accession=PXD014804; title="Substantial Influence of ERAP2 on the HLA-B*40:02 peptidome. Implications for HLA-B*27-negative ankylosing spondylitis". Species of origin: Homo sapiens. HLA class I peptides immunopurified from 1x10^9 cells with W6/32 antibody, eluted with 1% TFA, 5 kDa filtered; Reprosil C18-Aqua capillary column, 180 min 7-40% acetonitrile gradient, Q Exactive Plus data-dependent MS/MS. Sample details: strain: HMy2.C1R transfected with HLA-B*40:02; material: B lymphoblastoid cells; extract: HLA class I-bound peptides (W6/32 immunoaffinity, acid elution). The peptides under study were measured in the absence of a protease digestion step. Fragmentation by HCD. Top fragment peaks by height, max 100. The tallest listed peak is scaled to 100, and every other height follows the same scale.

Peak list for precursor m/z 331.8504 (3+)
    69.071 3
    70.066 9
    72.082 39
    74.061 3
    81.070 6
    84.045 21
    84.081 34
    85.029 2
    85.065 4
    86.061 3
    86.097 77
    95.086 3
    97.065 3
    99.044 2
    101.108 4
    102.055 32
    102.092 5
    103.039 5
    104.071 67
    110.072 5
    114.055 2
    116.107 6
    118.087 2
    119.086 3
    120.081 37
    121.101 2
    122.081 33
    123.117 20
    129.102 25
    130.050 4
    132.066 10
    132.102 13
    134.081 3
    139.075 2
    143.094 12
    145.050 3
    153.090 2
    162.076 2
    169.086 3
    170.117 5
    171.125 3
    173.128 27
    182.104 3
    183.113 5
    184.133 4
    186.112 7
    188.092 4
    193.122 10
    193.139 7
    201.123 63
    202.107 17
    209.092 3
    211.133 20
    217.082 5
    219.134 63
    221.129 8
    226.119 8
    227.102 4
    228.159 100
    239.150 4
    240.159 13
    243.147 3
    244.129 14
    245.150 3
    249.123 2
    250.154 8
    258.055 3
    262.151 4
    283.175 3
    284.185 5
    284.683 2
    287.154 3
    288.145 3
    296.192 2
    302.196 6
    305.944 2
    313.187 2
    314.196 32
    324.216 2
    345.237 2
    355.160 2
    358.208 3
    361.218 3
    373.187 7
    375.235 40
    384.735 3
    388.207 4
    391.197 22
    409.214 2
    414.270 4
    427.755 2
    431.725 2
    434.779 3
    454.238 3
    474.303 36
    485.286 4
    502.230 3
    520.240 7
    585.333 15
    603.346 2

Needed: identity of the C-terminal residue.
Leucine or isoleucine [L/I].

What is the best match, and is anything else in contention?
KDFEVRSL - firm

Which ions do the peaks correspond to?
72.082,imm(V)
84.045,imm(E-H2O)
84.081,imm(K-NH3)
86.097,imm(L/I)
101.108,a1
102.055,imm(E)
114.055,b2-NH3^2+
120.081,imm(F)
132.102,y1
201.123,y2-H2O
219.134,y2
226.119,b2-H2O
227.102,b2-NH3
244.129,b2
358.208,y3-NH3
373.187,b3-H2O
375.235,y3
388.207,b6^2+
391.197,b3
431.725,b7^2+
474.303,y4
502.230,b4-H2O
520.240,b4
585.333,y5-H2O
603.346,y5

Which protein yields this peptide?
Citron Rho-interacting kinase (CIT, O14578), residues 95 to 102.

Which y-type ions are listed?
y1, y2, y3, y4 and y5.

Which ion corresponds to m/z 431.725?
For m/z 431.725, the assignment is b7^2+: the first 7 residues (KDFEVRS), charge 2+.